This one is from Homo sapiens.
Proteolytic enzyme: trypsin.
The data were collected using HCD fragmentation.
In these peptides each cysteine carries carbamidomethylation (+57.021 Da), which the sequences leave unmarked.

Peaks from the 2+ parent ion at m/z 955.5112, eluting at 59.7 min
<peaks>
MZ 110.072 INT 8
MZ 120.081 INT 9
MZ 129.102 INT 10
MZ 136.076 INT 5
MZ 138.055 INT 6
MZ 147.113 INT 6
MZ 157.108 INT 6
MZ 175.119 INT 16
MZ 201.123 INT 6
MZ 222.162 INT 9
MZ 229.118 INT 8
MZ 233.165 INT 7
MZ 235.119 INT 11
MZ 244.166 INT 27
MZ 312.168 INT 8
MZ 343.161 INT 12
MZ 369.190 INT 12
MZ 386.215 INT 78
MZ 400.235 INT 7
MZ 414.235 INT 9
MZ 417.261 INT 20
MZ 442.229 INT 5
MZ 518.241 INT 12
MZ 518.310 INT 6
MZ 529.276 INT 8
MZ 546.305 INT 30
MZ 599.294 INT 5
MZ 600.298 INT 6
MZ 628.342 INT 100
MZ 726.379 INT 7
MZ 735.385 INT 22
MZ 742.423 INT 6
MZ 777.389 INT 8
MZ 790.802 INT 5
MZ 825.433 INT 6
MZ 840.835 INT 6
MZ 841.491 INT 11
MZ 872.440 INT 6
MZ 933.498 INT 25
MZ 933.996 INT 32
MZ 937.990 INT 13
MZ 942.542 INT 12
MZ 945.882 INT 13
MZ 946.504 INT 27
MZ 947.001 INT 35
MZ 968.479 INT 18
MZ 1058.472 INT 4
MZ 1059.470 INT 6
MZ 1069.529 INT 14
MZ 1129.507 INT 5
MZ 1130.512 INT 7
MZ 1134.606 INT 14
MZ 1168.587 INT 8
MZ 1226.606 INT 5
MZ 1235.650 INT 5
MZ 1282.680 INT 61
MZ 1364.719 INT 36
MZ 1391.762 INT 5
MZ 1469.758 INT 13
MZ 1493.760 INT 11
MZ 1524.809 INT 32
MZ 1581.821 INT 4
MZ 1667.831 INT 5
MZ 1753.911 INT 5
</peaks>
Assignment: FLREPVVTPQDLEGPGR
Probability: 99%
Formula: C85H136N24O26
Calculated mass: 1909.0058 Da
Matched intensity: 64%
Bonds covered: 10 of 16
From protein: Microtubule-associated protein 1S (MAP1S, Q66K74)
Protein's organism: Homo sapiens
Residues the ladder does not order: F1-L2, P5-V6, P9-D11, L12-E13, P15-G16
Ion assignments: 175.119 (y1), 386.215 (y4), 628.342 (y6), 968.479 (y9), 1069.529 (y10), 1168.587 (y11), 1364.719 (y13), 1493.760 (y14), 825.433 (y15²⁺), 417.261 (b3), 546.305 (b4), 742.423 (b6), 841.491 (b7), 942.542 (b8), 1282.680 (b11), 1524.809 (b13), 1581.821 (b14), 157.108 (y1-H2O), 312.168 (y3-NH3), 369.190 (y4-NH3), 400.235 (b3-NH3), 529.276 (b4-NH3), 233.165 (a2), 518.310 (a4), 946.504 (parent-H2O²⁺), 947.001 (parent-NH3²⁺), 201.123 (int VT), 229.118 (int DL), 120.081 (Imm-F)